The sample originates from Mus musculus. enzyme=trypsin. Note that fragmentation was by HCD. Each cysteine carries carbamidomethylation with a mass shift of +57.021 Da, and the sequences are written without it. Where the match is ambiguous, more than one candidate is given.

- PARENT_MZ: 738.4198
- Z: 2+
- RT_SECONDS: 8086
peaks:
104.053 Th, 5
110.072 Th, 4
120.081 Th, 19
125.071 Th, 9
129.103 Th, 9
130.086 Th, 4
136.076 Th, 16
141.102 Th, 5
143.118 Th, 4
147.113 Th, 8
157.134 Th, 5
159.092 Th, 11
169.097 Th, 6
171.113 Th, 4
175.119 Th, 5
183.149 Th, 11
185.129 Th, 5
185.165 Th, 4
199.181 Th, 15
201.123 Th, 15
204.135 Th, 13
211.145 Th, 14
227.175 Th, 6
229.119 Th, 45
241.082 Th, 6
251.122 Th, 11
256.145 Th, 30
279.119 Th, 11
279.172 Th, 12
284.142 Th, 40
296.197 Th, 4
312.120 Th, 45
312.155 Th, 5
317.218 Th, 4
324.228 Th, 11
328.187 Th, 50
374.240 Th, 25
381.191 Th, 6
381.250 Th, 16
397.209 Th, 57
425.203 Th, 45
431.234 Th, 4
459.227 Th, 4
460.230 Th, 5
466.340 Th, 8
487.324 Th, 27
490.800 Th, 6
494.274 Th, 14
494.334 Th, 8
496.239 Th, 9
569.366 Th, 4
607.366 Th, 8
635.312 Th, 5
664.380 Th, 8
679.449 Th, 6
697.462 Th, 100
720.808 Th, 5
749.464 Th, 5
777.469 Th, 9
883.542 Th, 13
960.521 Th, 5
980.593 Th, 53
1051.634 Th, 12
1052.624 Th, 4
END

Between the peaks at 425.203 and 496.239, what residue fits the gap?
Peak-to-peak difference 71.036; matches alanine (A), residue mass 71.037.

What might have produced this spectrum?
[-17.0265]-QEALAPWPIIGLGK (prob. 0.99)

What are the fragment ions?
697.462  y7
397.209  a4
980.593  y9
312.120  b3
425.203  b4
284.142  internal-PW
256.145  internal-PW-CO
487.324  y5
374.240  y4
381.250  internal-PIIG
199.181  internal-II-CO
211.145  internal-PI
494.274  internal-PWPI
204.135  y2
883.542  y8
1051.634  y10
159.092  immonium W
324.228  internal-PII
183.149  internal-PI-CO
496.239  b5
129.103  y1-H2O
147.113  y1
664.380  internal-PWPIIG
494.334  internal-PIIGL
381.191  internal-PWP
241.082  b2
490.800  y9²⁺
227.175  internal-II
169.097  internal-AP
185.129  internal-AL
141.102  internal-AP-CO
157.134  internal-AL-CO
171.113  internal-IG
130.086  y1-NH3
143.118  internal-IG-CO
317.218  y3

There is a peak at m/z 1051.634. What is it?
m/z 1051.634 is labelled y10, which refers to the last 10 residues (APWPIIGLGK), charge 1+.

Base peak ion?
The signal at m/z 697.462 is annotated y7: the last 7 residues (PIIGLGK), charge 1+.

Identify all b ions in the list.
b2, b3, b4 and b5.

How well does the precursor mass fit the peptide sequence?
Theory gives m/z 738.4165; the error is then +4.5 ppm.